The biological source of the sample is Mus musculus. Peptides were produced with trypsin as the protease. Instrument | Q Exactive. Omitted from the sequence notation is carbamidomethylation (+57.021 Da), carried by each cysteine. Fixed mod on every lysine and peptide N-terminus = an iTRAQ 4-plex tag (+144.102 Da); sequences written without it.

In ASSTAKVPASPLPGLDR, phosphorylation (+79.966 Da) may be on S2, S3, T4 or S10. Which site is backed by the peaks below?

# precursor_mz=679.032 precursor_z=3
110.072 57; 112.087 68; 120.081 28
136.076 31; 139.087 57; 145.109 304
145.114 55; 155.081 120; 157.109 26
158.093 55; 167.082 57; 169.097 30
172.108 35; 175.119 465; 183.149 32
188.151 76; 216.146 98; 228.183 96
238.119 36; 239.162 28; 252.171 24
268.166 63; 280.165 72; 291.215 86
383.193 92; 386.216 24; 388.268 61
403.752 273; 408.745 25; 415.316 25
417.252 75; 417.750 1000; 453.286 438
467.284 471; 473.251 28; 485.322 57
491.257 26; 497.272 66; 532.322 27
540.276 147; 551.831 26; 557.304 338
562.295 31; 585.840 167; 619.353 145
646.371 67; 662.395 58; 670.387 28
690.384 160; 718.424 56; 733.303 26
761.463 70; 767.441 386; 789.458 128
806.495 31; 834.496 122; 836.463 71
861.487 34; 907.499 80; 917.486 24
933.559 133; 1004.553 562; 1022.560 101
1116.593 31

Judged by b6 2+ at 417.750, b7 2+ at 467.284 and b7 at 933.559, the fit is to S10 and not to T4. S10, not S3, is consistent with b6 2+ at 417.750, b7 2+ at 467.284 and b7 at 933.559. ion(s): b6 2+ at 417.750, b7 2+ at 467.284 and b7 at 933.559 | fits: S10 | does not fit: S2. Site assignment: S10 (ASSTAKVPAS[Phospho]PLPGLDR).

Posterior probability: 0.99
What each peak is: R-NH3 immonium at 112.087; cleaved tag at 145.109; internal-PG at 155.081; y1-H2O at 157.109; y1-NH3 at 158.093; internal-PA at 169.097; y1 at 175.119; a1 at 188.151; b1 at 216.146; internal-VPA at 268.166; internal-PGLD at 383.193; b6-H2O 2+ at 408.745; b6 2+ at 417.750; b7 2+ at 467.284; b4-H2O at 473.251; b4 at 491.257; internal-STAK at 532.322; y5-NH3 at 540.276; y5 at 557.304; b5 at 562.295; b10-H3PO4 2+ at 585.840; p-H3PO4 3+ at 646.371; y6 at 670.387; y7 at 767.441; a6 at 806.495; b6 at 834.496; y8-H3PO4 at 836.463; y16-H3PO4 2+ at 861.487; y9-H3PO4 at 907.499; b7 at 933.559; y10-H3PO4 at 1004.553